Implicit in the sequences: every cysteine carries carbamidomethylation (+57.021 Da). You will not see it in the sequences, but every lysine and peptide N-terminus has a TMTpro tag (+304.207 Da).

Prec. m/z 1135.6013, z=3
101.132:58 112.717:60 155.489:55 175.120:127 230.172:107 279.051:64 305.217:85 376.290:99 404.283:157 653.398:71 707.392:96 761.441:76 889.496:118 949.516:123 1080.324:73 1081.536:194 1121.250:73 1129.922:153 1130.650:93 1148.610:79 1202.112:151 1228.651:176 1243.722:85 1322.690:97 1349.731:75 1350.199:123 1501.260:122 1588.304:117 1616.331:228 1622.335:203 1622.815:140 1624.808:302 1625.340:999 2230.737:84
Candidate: VSSELEQARPQTSGEEELQLQLALAMSR 90%
Monoisotopic mass: 3403.7578 Da; Matched intensity: 42%; Order not shown by the fragments: S2-E4, L5-E6, Q7-A8, R9-E17, L22-S27
Explained peaks:
101.132 58 ?
112.717 60 ?
155.489 55 ?
175.120 127 y1+
230.172 107 ?
279.051 64 ?
305.217 85 cleaved tag
376.290 99 a1+
404.283 157 b1+
653.398 71 ?
707.392 96 b4+
761.441 76 y7+
889.496 118 y8+
949.516 123 b6+
1080.324 73 ?
1081.536 194 b17++
1121.250 73 ?
1129.922 153 parent-NH3+++
1130.650 93 y10+
1148.610 79 b8+
1202.112 151 b19++
1228.651 176 y22++
1243.722 85 y11+
1322.690 97 b21++
1349.731 75 ?
1350.199 123 ?
1501.260 122 y27++
1588.304 117 ?
1616.331 228 ?
1622.335 203 ?
1622.815 140 ?
1624.808 302 ?
1625.340 999 ?
2230.737 84 ?

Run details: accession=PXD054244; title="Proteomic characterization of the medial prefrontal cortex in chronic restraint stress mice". This one is from Mus musculus. Experimental condition: material: medial prefrontal cortex. Enzyme used for proteolysis: trypsin. Acquisition was done on Orbitrap Fusion Lumos.